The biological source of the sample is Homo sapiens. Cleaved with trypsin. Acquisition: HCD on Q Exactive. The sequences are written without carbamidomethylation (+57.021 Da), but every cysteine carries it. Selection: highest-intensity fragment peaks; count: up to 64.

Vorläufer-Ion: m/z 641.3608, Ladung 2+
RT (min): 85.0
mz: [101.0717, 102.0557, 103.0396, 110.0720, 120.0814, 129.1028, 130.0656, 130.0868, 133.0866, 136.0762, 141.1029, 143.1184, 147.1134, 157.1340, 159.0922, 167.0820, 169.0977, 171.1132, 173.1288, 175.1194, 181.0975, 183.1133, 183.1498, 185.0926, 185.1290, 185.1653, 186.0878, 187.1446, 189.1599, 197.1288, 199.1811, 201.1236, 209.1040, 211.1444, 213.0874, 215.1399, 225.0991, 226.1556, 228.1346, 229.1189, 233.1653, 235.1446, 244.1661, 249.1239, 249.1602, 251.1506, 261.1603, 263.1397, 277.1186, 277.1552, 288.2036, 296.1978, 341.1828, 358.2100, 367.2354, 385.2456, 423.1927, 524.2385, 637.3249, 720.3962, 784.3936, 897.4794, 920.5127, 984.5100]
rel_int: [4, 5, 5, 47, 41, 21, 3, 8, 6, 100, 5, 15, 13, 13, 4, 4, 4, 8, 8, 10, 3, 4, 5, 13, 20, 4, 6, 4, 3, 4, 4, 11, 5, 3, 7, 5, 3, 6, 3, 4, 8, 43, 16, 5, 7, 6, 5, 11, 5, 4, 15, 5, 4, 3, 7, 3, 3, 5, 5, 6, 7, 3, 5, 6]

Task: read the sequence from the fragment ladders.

The precursor's neutral mass is 1280.707 Da, given m/z 641.3608 and charge 2+.

y series from the C-terminal end, starting value H2O + H+ (19.018):
y1 147.1134: +128.0956 = K
y3 423.1927: +276.0793 = possibly E + M(+15.99) (order not shown)
y4 524.2385: +101.0458 = T
y5 637.3249: +113.0864 = L/I
y6 784.3936: +147.0687 = F
y7 897.4794: +113.0858 = L/I
y8 984.5100: +87.0306 = S
What is left from the last y ion to MH+: 297.20 = a gap (residues unknown)

b ions: N-terminus first, starting mass one proton (1.007):
b2 185.1290: +184.1217 = possibly A + L/I (order not shown)
b4 385.2456: +200.1166 = possibly L/I + S, or T + V (order not shown)

From b 185.1290, y 984.5100 and the neutral mass: 113.08 = L/I

Putting the steps together: <gap 184.1217>LSLFLT<gap 276.0793>K. This is not a full sequence. Leu and Ile weigh the same, so both are written L.

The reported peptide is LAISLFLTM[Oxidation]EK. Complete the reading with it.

LA weighs 184.121, for the gap of 184.1217.
M[Oxidation]E weighs 276.078, for the gap of 276.0793.
The whole peptide comes to 1280.705 Da, against 1280.707 measured.

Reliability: secure
Identified fragments:
147.11,y1 +K
423.19,y3 +M[Oxidation]E
524.24,y4 +T
637.32,y5 +L
784.39,y6 +F
897.48,y7 +L
984.51,y8 +S
185.13,b2 +LA
385.25,b4 +IS
129.10,y1-H2O
130.09,y1-NH3
720.40,y6-CH4SO
920.51,y8-CH4SO
367.24,b4-H2O
157.13,a2
102.06,imm E
120.08,imm F